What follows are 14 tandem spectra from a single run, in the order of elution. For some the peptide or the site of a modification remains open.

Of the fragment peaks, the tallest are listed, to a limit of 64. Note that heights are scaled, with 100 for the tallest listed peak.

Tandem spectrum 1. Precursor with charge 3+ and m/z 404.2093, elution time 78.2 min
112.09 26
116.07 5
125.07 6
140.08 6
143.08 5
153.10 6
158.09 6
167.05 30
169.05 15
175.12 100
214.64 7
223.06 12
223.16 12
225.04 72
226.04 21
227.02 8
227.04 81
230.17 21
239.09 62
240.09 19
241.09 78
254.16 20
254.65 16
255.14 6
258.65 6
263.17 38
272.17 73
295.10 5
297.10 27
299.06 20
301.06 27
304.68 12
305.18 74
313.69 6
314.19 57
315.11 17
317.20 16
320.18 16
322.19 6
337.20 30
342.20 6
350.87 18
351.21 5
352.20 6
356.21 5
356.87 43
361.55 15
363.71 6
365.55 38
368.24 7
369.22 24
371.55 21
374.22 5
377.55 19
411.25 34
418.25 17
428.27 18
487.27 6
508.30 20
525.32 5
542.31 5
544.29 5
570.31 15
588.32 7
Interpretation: (+229.16)-STS(+79.97)TPRPR
Confidence in the match: weak
Other contenders: (+229.16)-STST(+79.97)PPRR (very weak); (+229.16)-STS(+79.97)TPPRR (very weak)
Neutral mass: 1209.606 Da
Interpreted peaks (best match): 112.09 Imm-R-NH3; 158.09 y1-NH3; 175.12 y1; 214.64 y3(2+); 230.17 whole tag; 254.16 y2-H2O; 254.65 y4-NH3(2+); 255.14 y2-NH3; 263.17 y4(2+); 272.17 y2; 304.68 y5-H2O(2+); 313.69 y5(2+); 317.20 b1; 351.21 int. PRP; 371.55 p-H3PO4(3+); 411.25 y3-NH3; 418.25 b2; 428.27 y3; 487.27 b3-H3PO4; 508.30 y4-NH3; 525.32 y4; 588.32 b4-H3PO4

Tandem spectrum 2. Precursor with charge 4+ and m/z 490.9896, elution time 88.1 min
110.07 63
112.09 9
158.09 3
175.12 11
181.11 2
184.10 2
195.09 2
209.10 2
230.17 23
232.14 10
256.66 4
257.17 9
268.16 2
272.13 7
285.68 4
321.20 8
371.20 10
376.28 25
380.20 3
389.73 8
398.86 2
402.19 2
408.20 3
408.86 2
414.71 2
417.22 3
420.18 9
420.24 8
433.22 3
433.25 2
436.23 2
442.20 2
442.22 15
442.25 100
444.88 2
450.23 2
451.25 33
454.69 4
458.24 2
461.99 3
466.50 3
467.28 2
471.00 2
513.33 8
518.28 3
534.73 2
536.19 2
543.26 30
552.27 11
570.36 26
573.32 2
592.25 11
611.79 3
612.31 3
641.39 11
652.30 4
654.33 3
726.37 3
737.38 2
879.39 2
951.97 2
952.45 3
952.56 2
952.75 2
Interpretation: (+229.16)-RGS(+79.97)GGDSAADHAGHK(+229.16)
Confidence in the match: strong
Other contenders: -
Precursor mass error: -1.3 ppm; Neutral mass: 1959.929 Da; Order not fixed by the main ion series: R1-D6
Interpreted peaks: 110.07 Imm-H; 112.09 Imm-R-NH3; 181.11 int. HA-CO; 195.09 int. GH; 209.10 int. HA; 230.17 whole tag; 256.66 b3-H3PO4(2+); 257.17 y2(2+); 285.68 y3(2+); 321.20 y4(2+); 371.20 b6-H3PO4(2+); 376.28 y1; 389.73 y5(2+); 414.71 b7-H3PO4(2+); 420.18 b6(2+); 450.23 b8-H3PO4(2+); 454.69 b7-H2O(2+); 466.50 p-H3PO4(4+); 513.33 y2; 518.28 y8(2+); 534.73 b9(2+); 543.26 b10-H3PO4(2+); 570.36 y3; 592.25 b10(2+); 611.79 b11-H3PO4(2+); 641.39 y4

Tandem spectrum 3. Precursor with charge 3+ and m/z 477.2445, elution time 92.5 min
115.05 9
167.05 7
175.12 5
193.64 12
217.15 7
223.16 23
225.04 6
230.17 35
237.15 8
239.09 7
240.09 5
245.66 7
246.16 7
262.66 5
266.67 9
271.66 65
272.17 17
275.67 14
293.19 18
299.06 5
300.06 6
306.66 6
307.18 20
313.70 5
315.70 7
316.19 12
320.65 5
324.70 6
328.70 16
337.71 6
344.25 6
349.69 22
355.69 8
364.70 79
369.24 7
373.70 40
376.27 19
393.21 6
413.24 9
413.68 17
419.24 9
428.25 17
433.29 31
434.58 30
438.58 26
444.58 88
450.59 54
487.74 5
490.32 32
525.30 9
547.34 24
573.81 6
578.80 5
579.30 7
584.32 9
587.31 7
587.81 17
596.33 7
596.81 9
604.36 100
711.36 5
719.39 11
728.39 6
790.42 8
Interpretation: (+229.16)-RSS(+79.97)ADGGGGK(+229.16)
Confidence in the match: strong
Other contenders: (+229.16)-RS(+79.97)SADGGGGK(+229.16) (very weak)
The fragments leave the site open.
Precursor mass error: -0.8 ppm; Protein match: Uncharacterized protein (CHLRE_03g177650v5, A0A2K3DXH6); Neutral mass: 1428.712 Da; Order not fixed by the main ion series: none
Interpreted peaks (best match): 115.05 int. GG; 193.64 b1(2+); 217.15 y2(2+); 230.17 whole tag; 237.15 b2(2+); 245.66 y3(2+); 271.66 b3-H3PO4(2+); 307.18 b4-H3PO4(2+); 320.65 b3(2+); 364.70 b5-H3PO4(2+); 376.27 y1; 393.21 b6-H3PO4(2+); 413.68 b5(2+); 433.29 y2; 444.58 p-H3PO4(3+); 490.32 y3; 547.34 y4; 604.36 y5; 719.39 y6; 728.39 b5-H3PO4; 790.42 y7

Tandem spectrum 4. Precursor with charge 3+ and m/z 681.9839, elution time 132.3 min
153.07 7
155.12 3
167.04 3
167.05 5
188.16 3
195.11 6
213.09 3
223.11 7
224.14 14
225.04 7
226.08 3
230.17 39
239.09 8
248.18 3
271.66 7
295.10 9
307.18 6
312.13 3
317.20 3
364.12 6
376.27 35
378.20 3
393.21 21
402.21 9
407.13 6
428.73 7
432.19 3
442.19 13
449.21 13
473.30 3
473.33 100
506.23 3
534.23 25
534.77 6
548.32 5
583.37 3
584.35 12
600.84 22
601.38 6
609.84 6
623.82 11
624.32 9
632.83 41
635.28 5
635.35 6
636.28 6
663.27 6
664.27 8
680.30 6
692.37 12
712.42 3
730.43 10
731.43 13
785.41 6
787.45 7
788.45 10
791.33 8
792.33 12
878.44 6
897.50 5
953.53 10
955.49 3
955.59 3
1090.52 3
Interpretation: (+229.16)-RSS(+79.97)AGDAPDGEGSGDK(+229.16)
Confidence in the match: strong
Other contenders: (+229.16)-RS(+79.97)SAGDAPDGEGSGDK(+229.16) (very weak)
The fragments leave the site open.
Precursor mass error: -0.6 ppm; Protein match: 1,3-beta-glucan synthase (CHLRE_13g574900v5, A0A2K3CZX6); Neutral mass: 2042.930 Da; Order not fixed by the main ion series: R1-S2, S3-D6, P8-D9, G10-E11, G14-D15
Interpreted peaks (best match): 230.17 whole tag; 271.66 b3-H3PO4(2+); 307.18 b4-H3PO4(2+); 376.27 y1; 393.21 b6-H3PO4(2+); 428.73 b7-H3PO4(2+); 442.19 b6(2+); 473.30 b2; 534.77 b9-H3PO4(2+); 548.32 y3; 635.35 y4; 692.37 y5; 785.41 b6-H3PO4; 878.44 y7; 1090.52 y9

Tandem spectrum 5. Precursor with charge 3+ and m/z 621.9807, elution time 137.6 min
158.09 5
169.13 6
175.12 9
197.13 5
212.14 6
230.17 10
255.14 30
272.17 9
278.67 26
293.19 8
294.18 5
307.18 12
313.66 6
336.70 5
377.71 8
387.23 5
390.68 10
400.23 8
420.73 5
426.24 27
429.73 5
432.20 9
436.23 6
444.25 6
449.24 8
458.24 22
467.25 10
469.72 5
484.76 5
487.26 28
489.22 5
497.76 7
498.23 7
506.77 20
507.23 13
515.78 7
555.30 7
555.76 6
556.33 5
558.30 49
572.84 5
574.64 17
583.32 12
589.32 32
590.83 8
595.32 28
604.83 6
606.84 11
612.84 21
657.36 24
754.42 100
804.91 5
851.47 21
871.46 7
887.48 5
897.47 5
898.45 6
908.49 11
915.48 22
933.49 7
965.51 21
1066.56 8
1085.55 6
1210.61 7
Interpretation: (+229.16)-RTS(+79.97)GSTGGPPVASGAPR
Confidence in the match: moderate
Other contenders: (+229.16)-RT(+79.97)SGSTGGPPVASGAPR (very weak)
The fragments leave the site open.
Protein match: Testis-expressed sequence 9 protein (CHLRE_05g235800v5, A0A2K3DSS2); Neutral mass: 1862.920 Da
Interpreted peaks (best match): 158.09 y1-NH3; 169.13 int. PV-CO; 175.12 y1; 197.13 int. PV; 230.17 whole tag; 255.14 y2-NH3; 272.17 y2; 278.67 b3-H3PO4(2+); 294.18 int. PPV; 307.18 b4-H3PO4(2+); 377.71 y8(2+); 390.68 b5-H2O(2+); 400.23 y4; 426.24 y9(2+); 429.73 b7-H3PO4(2+); 458.24 b8-H3PO4(2+); 469.72 b7-H2O(2+); 487.26 y5; 498.23 b8-H2O(2+); 506.77 b9-H3PO4(2+); 507.23 b8(2+); 555.30 b10-H3PO4(2+); 555.76 b9(2+); 558.30 y6; 589.32 p-H3PO4(3+); 604.83 b11-H3PO4(2+); 657.36 y7; 754.42 y8; 851.47 y9; 908.49 y10; 915.48 b8-H3PO4; 965.51 y11; 1066.56 y12; 1210.61 y14

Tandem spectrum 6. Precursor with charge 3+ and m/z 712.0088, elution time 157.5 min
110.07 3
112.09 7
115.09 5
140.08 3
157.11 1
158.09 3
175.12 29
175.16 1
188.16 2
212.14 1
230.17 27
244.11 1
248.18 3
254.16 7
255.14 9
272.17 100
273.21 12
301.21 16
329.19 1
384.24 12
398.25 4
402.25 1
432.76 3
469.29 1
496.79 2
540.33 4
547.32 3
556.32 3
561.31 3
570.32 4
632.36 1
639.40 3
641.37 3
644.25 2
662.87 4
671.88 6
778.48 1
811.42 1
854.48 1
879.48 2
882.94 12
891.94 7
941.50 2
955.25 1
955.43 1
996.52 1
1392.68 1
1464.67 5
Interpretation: (+229.16)-APAAVRS(+79.97)QEPSESGADPR
Confidence in the match: strong
Other contenders: (+229.16)-APAAVRSQEPSES(+79.97)GADPR (very weak)
The fragments leave the site open.
Precursor mass error: -0.4 ppm; Protein match: Ion transport domain-containing protein (CHLRE_03g175050v5, A0A2K3DXC0); Neutral mass: 2133.005 Da; Order not fixed by the main ion series: R6-D16
Interpreted peaks (best match): 112.09 Imm-R-NH3; 157.11 y1-H2O; 158.09 y1-NH3; 175.12 y1; 230.17 whole tag; 254.16 y2-H2O; 255.14 y2-NH3; 272.17 y2; 273.21 a1; 301.21 b1; 398.25 b2; 432.76 b7-H3PO4(2+); 469.29 b3; 496.79 b8-H3PO4(2+); 540.33 b4; 561.31 b9-H3PO4(2+); 639.40 b5; 778.48 b6-NH3; 882.94 b16-H3PO4(2+)

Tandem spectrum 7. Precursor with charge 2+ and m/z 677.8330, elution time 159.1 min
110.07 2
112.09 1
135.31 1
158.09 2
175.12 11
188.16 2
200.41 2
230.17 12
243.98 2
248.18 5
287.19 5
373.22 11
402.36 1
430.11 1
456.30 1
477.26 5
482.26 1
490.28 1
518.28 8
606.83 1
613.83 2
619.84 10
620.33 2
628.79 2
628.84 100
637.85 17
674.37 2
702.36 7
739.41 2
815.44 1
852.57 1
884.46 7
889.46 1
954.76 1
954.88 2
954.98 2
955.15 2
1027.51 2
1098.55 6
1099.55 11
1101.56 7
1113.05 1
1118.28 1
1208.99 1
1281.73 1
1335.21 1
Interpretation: (+229.16)-GSGSPSLS(+79.97)PTR
Confidence in the match: very strong
Other contenders: -
Precursor mass error: +1.6 ppm; Protein match: Uncharacterized protein (CHLRE_01g034500v5, A0A2K3E742); Neutral mass: 1353.651 Da; Order not fixed by the main ion series: S2-S4, P5-S6, P9-T10
Interpreted peaks: 112.09 Imm-R-NH3; 158.09 y1-NH3; 175.12 y1; 230.17 whole tag; 287.19 b1; 373.22 y3; 490.28 a4; 518.28 b4; 628.84 p-H3PO4(2+); 674.37 a6; 702.36 b6; 739.41 y7-H3PO4; 815.44 b7; 884.46 b8-H3PO4

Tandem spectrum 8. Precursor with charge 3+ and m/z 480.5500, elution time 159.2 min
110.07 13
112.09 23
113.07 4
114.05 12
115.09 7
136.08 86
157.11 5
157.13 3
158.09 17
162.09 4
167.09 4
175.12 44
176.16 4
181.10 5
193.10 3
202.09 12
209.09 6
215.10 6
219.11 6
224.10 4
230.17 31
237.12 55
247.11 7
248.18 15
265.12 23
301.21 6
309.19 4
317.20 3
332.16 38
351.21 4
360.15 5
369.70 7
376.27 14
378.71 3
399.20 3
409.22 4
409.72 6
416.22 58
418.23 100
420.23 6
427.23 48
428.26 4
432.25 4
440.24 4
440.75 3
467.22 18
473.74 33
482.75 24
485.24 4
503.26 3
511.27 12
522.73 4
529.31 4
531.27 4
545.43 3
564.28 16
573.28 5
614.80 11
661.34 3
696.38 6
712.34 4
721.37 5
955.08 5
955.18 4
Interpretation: (+42.01)-ATYEPPRS(+79.97)PGSR
Confidence in the match: very strong
Other contenders: -
Precursor mass error: +2.7 ppm; Protein match: EF-hand domain-containing protein (CHLRE_01g051050v5, A8HNF2); Neutral mass: 1438.628 Da; Order not fixed by the main ion series: Y3-E4, P5-S8, P9-S11
Interpreted peaks: 112.09 Imm-R-NH3; 114.05 b1; 136.08 Imm-Y; 157.11 y1-H2O; 158.09 y1-NH3; 175.12 y1; 215.10 b2; 237.12 int. TY-CO; 247.11 int. TY-H2O; 265.12 int. TY; 351.21 int. PPR; 360.15 b3-H2O; 369.70 y7-H3PO4(2+); 399.20 y4-NH3; 416.22 y4; 418.23 y8-H3PO4(2+); 467.22 y8(2+); 482.75 y9-H3PO4(2+); 485.24 y5-H3PO4; 522.73 y9-H2O(2+); 564.28 y10-H3PO4(2+); 614.80 y11-H3PO4(2+)

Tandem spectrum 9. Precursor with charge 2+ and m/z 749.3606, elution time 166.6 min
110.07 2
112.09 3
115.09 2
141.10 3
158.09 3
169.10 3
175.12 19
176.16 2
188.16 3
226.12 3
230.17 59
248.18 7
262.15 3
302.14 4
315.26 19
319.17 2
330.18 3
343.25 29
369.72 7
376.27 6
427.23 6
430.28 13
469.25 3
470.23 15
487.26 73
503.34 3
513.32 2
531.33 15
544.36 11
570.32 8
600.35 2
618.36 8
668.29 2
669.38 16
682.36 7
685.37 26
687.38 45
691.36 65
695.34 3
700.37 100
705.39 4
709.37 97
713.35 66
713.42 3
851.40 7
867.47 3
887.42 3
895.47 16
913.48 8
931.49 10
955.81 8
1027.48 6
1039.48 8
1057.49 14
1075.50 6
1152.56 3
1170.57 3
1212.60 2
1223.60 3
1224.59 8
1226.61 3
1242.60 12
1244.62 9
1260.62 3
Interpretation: (+229.16)-LSTSS(+79.97)PEPAGSR
Confidence in the match: very strong
Other contenders: -
Precursor mass error: -0.6 ppm; Protein match: Cyclic nucleotide-binding domain-containing protein (CHLRE_12g553900v5, A0A2K3D5Y0); Neutral mass: 1496.707 Da; Order not fixed by the main ion series: P6-E7, P8-A9
Interpreted peaks: 112.09 Imm-R-NH3; 141.10 int. PA-CO; 158.09 y1-NH3; 169.10 int. PA; 175.12 y1; 226.12 int. PAG; 230.17 whole tag; 262.15 y2; 302.14 y3-NH3; 315.26 a1; 319.17 y3; 343.25 b1; 430.28 b2; 469.25 y5-H2O; 470.23 y5-NH3; 487.26 y5; 503.34 a3; 513.32 b3-H2O; 531.33 b3; 600.35 b4-H2O; 618.36 b4; 687.38 b5-H3PO4; 695.34 y7-H2O; 700.37 p-H3PO4(2+); 713.35 y7; 913.48 b7-H3PO4; 1057.49 y11-H3PO4

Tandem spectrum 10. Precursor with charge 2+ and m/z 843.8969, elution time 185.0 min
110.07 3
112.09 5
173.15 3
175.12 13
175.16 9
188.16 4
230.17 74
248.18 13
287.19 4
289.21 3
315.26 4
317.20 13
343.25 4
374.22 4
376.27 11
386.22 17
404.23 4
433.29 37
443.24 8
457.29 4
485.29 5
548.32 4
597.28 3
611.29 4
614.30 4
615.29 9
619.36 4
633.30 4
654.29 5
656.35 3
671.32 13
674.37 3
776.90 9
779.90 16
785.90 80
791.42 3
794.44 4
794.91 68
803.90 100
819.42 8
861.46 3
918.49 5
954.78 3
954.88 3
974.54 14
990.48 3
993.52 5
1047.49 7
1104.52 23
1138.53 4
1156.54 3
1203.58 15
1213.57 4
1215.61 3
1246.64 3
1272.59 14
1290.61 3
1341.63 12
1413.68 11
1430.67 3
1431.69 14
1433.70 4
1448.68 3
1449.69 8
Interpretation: (+229.16)-SS(+79.97)VGGGYVGPGGGGGGR
Confidence in the match: strong
Other contenders: -
Precursor mass error: +4.0 ppm; Protein match: Cyclic nucleotide-binding domain-containing protein (CHLRE_12g540050v5, A0A2K3D6Y9); Neutral mass: 1685.779 Da; Order not fixed by the main ion series: G6-V8, P10-G16
Interpreted peaks: 112.09 Imm-R-NH3; 175.12 y1; 230.17 whole tag; 289.21 a1; 317.20 b1; 386.22 b2-H3PO4; 485.29 b3-H3PO4; 597.28 y8-NH3; 614.30 y8; 654.29 y9-NH3; 656.35 b6-H3PO4; 671.32 y9; 794.91 p-H3PO4(2+); 819.42 b7-H3PO4; 918.49 b8-H3PO4; 990.48 y12; 1047.49 y13; 1104.52 y14; 1203.58 y15; 1272.59 y16-H3PO4

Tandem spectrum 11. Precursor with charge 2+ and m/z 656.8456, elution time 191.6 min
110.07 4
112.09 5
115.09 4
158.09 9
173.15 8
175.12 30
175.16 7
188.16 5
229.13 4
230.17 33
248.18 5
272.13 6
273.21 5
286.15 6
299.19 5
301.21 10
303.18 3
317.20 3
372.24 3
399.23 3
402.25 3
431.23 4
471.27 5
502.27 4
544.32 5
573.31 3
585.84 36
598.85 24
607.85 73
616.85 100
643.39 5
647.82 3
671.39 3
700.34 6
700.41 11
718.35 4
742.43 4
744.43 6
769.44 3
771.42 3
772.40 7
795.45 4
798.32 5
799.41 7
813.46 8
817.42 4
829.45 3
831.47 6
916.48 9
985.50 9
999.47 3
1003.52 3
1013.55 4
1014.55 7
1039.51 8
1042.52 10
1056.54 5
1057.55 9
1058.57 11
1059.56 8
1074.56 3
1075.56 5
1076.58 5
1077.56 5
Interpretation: (+229.16)-AT(+79.97)STVAAINR
Confidence in the match: strong
Other contenders: (+229.16)-ATS(+79.97)TVAAINR (very weak)
The fragments leave the site open.
Precursor mass error: +1.2 ppm; Protein match: Uncharacterized protein (CHLRE_16g679700v5, A0A2K3CV68); Neutral mass: 1311.677 Da; Order not fixed by the main ion series: A6-N9
Interpreted peaks (best match): 112.09 Imm-R-NH3; 158.09 y1-NH3; 175.12 y1; 230.17 whole tag; 272.13 y2-NH3; 273.21 a1; 301.21 b1; 471.27 b3-H3PO4; 544.32 y5; 607.85 p-H3PO4(2+); 643.39 y6; 671.39 b5-H3PO4; 742.43 b6-H3PO4; 744.43 y7; 813.46 b7-H3PO4; 831.47 y8

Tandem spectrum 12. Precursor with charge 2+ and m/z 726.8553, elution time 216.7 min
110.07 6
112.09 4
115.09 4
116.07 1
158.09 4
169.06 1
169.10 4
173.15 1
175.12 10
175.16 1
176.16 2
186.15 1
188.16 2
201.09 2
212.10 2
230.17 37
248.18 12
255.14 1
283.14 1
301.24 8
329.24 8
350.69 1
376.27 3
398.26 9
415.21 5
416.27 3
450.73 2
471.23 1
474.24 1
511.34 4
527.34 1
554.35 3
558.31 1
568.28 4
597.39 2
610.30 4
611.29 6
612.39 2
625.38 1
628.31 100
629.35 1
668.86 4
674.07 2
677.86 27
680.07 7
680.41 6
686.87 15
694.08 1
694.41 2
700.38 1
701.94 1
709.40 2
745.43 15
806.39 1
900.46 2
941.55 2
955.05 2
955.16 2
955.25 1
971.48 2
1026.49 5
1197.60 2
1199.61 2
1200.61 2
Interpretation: (+229.16)-VSLT(+79.97)DPGGAGGGR
Confidence in the match: moderate
Other contenders: (+229.16)-VS(+79.97)LTDPGGAGGGR (very weak)
The fragments leave the site open.
Protein match: EF-hand domain-containing protein (CHLRE_07g313850v5, A0A2K3DIJ7); Neutral mass: 1451.696 Da
Interpreted peaks (best match): 112.09 Imm-R-NH3; 158.09 y1-NH3; 175.12 y1; 212.10 int. PGG; 230.17 whole tag; 283.14 int. PGGA; 301.24 a1; 329.24 b1; 398.26 b2-H2O; 416.27 b2; 474.24 y6; 511.34 b3-H2O; 611.29 y8-NH3; 612.39 b4-H3PO4; 628.31 y8; 677.86 p-H3PO4(2+); 1026.49 y12-H3PO4

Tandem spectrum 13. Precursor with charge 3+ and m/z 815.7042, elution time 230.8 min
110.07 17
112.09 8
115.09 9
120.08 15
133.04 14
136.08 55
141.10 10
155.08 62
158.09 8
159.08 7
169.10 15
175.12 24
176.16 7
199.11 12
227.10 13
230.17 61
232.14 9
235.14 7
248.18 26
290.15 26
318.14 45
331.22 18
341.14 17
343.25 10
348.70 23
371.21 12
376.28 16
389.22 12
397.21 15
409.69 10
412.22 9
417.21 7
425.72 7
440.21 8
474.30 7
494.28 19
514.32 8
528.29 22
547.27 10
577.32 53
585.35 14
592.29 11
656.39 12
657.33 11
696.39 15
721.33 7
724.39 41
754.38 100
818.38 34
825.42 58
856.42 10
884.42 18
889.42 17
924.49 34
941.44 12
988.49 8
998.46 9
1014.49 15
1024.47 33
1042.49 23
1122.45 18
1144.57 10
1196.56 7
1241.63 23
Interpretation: (+229.16)-TYT(+79.97)FC(+57.02)GTPGYVAPENVM(+15.99)GR
Confidence in the match: strong
Other contenders: -
Precursor mass error: +6.7 ppm; Protein match: cGMP-dependent protein kinase (CHLRE_12g493250v5, A8JDQ7); Neutral mass: 2444.091 Da; Order not fixed by the main ion series: T3-Y10, N15-M17
Interpreted peaks: 112.09 Imm-R-NH3; 120.08 Imm-F; 133.04 Imm-C(cam); 136.08 Imm-Y; 158.09 y1-NH3; 175.12 y1; 230.17 whole tag; 232.14 y2; 318.14 int. PGY; 331.22 b1; 341.14 int. PEN; 397.21 int. VAPE; 409.69 y7(2+); 417.21 int. PGYV; 440.21 int. PENV; 494.28 b2; 528.29 y5-CH4SO; 577.32 b3-H3PO4; 592.29 y5; 657.33 y6-CH4SO; 721.33 y6; 724.39 b4-H3PO4; 754.38 y7-CH4SO; 818.38 y7; 825.42 y8-CH4SO; 884.42 b5-H3PO4; 889.42 y8; 924.49 y9-CH4SO; 941.44 b6-H3PO4; 988.49 y9; 1042.49 b7-H3PO4; 1122.45 b7-H2O; 1144.57 y11-CH4SO; 1196.56 b9-H3PO4; 1241.63 y12-CH4SO

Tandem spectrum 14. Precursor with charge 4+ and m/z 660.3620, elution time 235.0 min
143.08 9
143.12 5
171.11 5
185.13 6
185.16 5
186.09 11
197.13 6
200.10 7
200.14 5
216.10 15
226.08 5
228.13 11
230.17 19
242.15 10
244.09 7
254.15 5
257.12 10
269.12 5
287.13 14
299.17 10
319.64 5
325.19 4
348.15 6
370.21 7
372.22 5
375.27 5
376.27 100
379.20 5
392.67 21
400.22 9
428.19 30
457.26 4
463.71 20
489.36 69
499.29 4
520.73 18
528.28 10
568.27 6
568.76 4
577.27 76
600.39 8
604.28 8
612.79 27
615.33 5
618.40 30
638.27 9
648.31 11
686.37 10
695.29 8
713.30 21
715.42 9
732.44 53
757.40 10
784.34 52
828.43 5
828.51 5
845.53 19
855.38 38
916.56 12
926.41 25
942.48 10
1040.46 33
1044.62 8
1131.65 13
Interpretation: (+229.16)-SS(+79.97)ATGAAANLAAVISGAALNEIK(+229.16)
Confidence in the match: moderate
Other contenders: (+229.16)-S(+79.97)SATGAAANLAAVISGAALNEIK(+229.16) (very weak)
The fragments leave the site open.
Protein match: Radial spoke protein 17 (RSP17, Q27YT8); Neutral mass: 2637.419 Da
Interpreted peaks (best match): 143.08 int. AA; 143.12 int. AV-CO; 171.11 int. AV; 185.13 int. LA; 186.09 int. AN; 200.10 int. GAA; 200.14 int. NL-CO; 216.10 int. SGA; 226.08 int. NE-H2O; 228.13 int. NL; 230.17 whole tag; 242.15 int. AAV; 244.09 int. NE; 257.12 int. AAN; 287.13 int. SGAA; 299.17 int. ANL; 370.21 int. AANL; 376.27 y1; 457.26 b3-H3PO4; 489.36 y2; 600.39 y3-H2O; 615.33 b5-H3PO4; 618.40 y3; 638.27 b4-H2O; 686.37 b6-H3PO4; 695.29 b5-H2O; 713.30 b5; 715.42 y4-NH3; 732.44 y4; 757.40 b7-H3PO4; 784.34 b6; 828.43 b8-H3PO4; 828.51 y5-NH3; 845.53 y5; 855.38 b7; 916.56 y6; 926.41 b8; 942.48 b9-H3PO4; 1040.46 b9; 1044.62 y8; 1131.65 y9

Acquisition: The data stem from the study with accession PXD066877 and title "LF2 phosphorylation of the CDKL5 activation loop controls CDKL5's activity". The sample is from Chlamydomonas reinhardtii. Flagella proteins separated by SDS-PAGE, in-gel trypsin digestion, TMT 6-plex labelling, high-pH reversed-phase fractionation (8 fractions) or Fe-NTA phosphopeptide enrichment; nanoLC C18 on Q Exactive Plus or Orbitrap Fusion. The sample: method: TMT 6-plex, Q Exactive Plus. Cleavage enzyme: trypsin. Frag. method: HCD.